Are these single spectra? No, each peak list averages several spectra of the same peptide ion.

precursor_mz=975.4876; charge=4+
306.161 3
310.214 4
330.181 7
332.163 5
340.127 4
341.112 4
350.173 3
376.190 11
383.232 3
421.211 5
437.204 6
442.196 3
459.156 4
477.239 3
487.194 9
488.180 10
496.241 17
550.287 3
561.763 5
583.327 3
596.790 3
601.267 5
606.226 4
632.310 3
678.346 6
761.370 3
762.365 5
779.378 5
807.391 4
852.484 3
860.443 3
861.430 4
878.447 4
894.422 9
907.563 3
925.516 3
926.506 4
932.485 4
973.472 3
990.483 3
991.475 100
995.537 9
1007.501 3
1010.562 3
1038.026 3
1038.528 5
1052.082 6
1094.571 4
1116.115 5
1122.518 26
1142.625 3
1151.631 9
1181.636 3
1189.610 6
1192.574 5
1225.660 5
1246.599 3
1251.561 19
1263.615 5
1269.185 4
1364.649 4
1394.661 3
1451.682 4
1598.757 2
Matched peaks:
ion	m/z
y2 +MR	306.16
y3 +M	437.20
y4 +I	550.29
y5 +Q	678.35
y6 +E	807.39
y7 +S	894.42
y8 +P	991.48
y8++	496.24
y9 +M	1122.52
y9++	561.76
y10 +E	1251.56
y11 +L	1364.65
y12 +S	1451.68
y13 +F	1598.76
b3 +TTF	350.17
b4 +A	421.21
b7 +MNL	779.38
b8 +V	878.45
b9 +E	1007.50
b11 +NA	1192.57
b12 +A	1263.62
b13 +M	1394.66
b19++	1038.03
b20++ +L	1094.57
y8-H2O	973.47
b3-H2O	332.16
b7-H2O	761.37
b8-H2O	860.44
b8-NH3	861.43
b12-NH3	1246.60
internal PVL	310.21
internal PSEQ	442.20
internal FSLE	477.24
b19++ iso1	1038.53
Suggested sequence: TTFAMNLVENAAMLQDKPVLIFSLEMPSEQIMMR
Probability correct: 99%
Modified residues: none
Formula: C171H280N42O51S5
Explained intensity: 66%
Bonds covered: 22 of 33
Organism: Escherichia coli
Stretches of unproven order: T1-F3, M5-L7, N10-A11, L14-V19, M33-R34

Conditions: The sample analysed here came from Escherichia coli. Fragmentation used: HCD.